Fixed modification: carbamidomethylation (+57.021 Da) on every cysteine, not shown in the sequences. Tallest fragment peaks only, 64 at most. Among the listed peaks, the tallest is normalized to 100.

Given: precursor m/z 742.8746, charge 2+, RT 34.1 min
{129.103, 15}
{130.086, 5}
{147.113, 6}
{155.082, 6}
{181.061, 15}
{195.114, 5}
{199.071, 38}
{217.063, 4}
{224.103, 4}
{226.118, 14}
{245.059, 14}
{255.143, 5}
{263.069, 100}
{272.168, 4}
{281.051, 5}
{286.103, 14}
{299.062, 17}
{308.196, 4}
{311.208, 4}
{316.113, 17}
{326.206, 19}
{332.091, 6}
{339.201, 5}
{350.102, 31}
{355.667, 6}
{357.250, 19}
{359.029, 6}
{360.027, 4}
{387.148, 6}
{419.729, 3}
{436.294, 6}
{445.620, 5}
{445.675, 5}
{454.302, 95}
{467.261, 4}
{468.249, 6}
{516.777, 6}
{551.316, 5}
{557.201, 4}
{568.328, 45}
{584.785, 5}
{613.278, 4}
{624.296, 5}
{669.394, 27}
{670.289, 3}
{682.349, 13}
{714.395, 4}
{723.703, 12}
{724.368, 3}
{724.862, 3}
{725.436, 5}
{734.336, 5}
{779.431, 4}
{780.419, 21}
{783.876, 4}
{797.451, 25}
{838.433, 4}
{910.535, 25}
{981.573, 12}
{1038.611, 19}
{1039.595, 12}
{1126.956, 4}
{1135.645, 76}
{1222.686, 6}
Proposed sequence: M[Oxidation]DSPGALQTNPPLK (prob. 0.99)
Modified residues: oxidation on M1 | Theoretical neutral mass: 1483.7341 Da | Mass error: +0.4 ppm | Matched intensity: 73% | Cleavages seen: 9 of 13 | Measured neutral mass: 1483.735 Da | Residues the ladder does not order: M1-D2, P4-G5, T9-N10, P12-L13
Fragment matches: y1-H2O+ (129.103), y1-NH3+ (130.086), y1+ (147.113), internal PG (155.082), internal PP (195.114), b2-CH4SO+ (199.071), internal PGA (226.118), b2-H2O+ (245.059), b2+ (263.069), b3-CH4SO+ (286.103), internal PPL (308.196), b3-H2O+ (332.091), internal PGAL (339.201), b3+ (350.102), y3+ (357.250), y4-H2O+ (436.294), y4+ (454.302), internal PGALQ (467.261), y5-NH3+ (551.316), b6-H2O+ (557.201), y11++ (568.328), b7-CH4SO+ (624.296), y6+ (669.394), b7-H2O+ (670.289), y7-NH3+ (780.419), y7+ (797.451), y8+ (910.535), y9+ (981.573), y11+ (1135.645), y12+ (1222.686)

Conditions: Source species: Homo sapiens. The protease used was trypsin. The method of fragmentation was HCD.